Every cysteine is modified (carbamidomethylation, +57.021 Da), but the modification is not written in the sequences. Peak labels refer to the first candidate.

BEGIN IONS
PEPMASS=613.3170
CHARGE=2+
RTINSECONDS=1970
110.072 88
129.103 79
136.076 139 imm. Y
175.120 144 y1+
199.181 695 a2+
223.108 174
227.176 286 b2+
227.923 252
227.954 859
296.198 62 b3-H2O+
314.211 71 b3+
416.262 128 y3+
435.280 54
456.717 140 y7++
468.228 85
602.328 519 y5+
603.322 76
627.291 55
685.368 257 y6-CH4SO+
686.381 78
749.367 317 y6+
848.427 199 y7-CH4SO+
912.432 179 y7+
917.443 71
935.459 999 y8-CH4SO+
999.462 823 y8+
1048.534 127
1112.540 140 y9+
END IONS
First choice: ILSYM[+15.9949]GELQR [secure, 99%]
Modified residues: oxidation on M5; Chemical formula: C53H88N14O17S; Intensity explained: 72%; Backbone bonds with an ion: 7 of 9; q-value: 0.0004; Measured neutral mass: 1224.619 Da; Order taken from the database: G6-E7, L8-Q9

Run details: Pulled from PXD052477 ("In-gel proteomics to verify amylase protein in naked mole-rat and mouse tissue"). Species in the dataset: Mus musculus and Heterocephalus glaber. The study asks how naked mole-rat hearts handle glycogen under anoxia and whether amylase protein is present in naked mole-rat and mouse organs. Heart, liver and brain homogenates from both species were separated by SDS-PAGE, and bands in the expected amylase size ranges were excised and analysed by proteomics to verify amylase. The sample: extract: in-gel tryptic digest. Protease: trypsin. MS/MS on Orbitrap Exploris 480, fragmentation by HCD.